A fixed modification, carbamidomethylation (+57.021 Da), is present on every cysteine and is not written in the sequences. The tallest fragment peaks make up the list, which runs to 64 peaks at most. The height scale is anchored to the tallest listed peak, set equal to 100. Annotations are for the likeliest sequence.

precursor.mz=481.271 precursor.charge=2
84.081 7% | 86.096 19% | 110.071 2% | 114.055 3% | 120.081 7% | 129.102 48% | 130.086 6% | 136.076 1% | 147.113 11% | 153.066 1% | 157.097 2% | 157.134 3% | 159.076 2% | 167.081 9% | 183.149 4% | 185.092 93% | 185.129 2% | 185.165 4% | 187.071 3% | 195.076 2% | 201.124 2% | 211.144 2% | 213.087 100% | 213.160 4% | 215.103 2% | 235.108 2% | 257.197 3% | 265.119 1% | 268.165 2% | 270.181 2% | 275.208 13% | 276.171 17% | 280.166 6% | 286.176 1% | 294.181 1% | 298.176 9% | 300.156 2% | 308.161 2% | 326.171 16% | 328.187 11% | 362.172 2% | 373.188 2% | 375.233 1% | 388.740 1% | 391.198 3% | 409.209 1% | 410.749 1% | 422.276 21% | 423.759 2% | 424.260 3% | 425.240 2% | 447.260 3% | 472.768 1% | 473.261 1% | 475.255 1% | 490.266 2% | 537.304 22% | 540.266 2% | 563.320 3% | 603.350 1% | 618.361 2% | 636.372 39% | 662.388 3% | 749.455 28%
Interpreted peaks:
147.113  y1
275.208  y2
422.276  y3
537.304  y4
636.372  y5
749.455  y6
375.233  y6^2
410.749  y7^2
213.087  b2
326.171  b3
425.240  b4
540.266  b5
129.102  y1-H2O
130.086  y1-NH3
257.197  y2-H2O
618.361  y5-H2O
195.076  b2-H2O
308.161  b3-H2O
114.055  a1
185.092  a2
298.176  a3
157.134  internal AL-CO
185.129  internal AL
185.165  internal LV-CO
213.160  internal LV
215.103  internal VD
276.171  internal FK
328.187  internal LVD
362.172  internal VDF
391.198  internal DFK
475.255  internal LVDF
490.266  internal VDFK
84.081  imm(K-NH3)
86.096  imm(L/I)
120.081  imm(F)
Peptide call: [+26.0157]-DALVDFKK (likely, 80%) or another sequence or form (unlikely, 20%)
Measured neutral mass: 960.527 Da

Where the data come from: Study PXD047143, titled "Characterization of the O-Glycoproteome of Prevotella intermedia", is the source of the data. The sample comes from Prevotella intermedia ATCC 25611 = DSM 20706. The sample: strain: ATCC 25611. Cleaved with trypsin. The mass spectrometer used for acquisition was Orbitrap Fusion Lumos.